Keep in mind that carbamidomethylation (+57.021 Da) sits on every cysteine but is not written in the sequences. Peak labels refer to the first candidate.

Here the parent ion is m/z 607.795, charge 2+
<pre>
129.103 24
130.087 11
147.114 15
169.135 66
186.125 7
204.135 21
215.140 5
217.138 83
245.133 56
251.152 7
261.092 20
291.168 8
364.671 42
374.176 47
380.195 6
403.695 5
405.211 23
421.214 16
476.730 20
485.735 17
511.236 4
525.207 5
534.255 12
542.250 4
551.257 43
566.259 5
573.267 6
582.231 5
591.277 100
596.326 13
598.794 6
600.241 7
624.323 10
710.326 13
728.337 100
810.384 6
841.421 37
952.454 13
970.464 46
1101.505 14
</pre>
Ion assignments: y7 at 591.277, y8 at 728.337, a2 at 217.138, b2 at 245.133, b3 at 374.176, y10 at 970.464, y11²⁺ at 551.257, y8²⁺ at 364.671, y9 at 841.421, y1-H2O at 129.103, y5 at 405.211, y2 at 204.135, y10-H2O²⁺ at 476.730, int. ME at 261.092, y10²⁺ at 485.735, y9²⁺ at 421.214, y1 at 147.114, y11 at 1101.505, y8-H2O at 710.326, y10-H2O at 952.454, a5 at 596.326, y6 at 534.255, y1-NH3 at 130.087, b5 at 624.323, y3 at 291.168, y2-H2O at 186.125, int. LH at 251.152, int. ELH at 380.195, b7 at 810.384, y7-H2O at 573.267, prec-H2O²⁺ at 598.794, int. MELH at 511.236, y11-H2O²⁺ at 542.250
Candidates, best first:
- LMELHGEGGSGK (99%)
Mods: none | Calculated monoisotopic mass: 1213.5761 Da | Matched intensity: 90% | Bond coverage: 10 of 11 | Protein match: Small ribosomal subunit protein eS1 (LOC113498677, A0A7E5W2S7) | Protein's organism: Trichoplusia ni | Precursor neutral mass: 1213.575 Da

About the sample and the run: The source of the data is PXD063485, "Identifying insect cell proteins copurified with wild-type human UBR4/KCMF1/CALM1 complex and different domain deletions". The origin of the sample is Trichoplusia ni. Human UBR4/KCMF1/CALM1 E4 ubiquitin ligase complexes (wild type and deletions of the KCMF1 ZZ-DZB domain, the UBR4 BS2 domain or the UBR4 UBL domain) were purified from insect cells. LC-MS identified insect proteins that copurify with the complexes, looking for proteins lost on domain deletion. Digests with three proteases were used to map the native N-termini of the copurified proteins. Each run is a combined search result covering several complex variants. Sample conditions: strain: High Five cells; material: purified recombinant human UBR4/KCMF1/CALM1 complex with copurified insect proteins; extract: HisTrap affinity and size-exclusion purification. The proteins underwent trypsin digestion. Data were collected with HCD fragmentation on Orbitrap Exploris 480.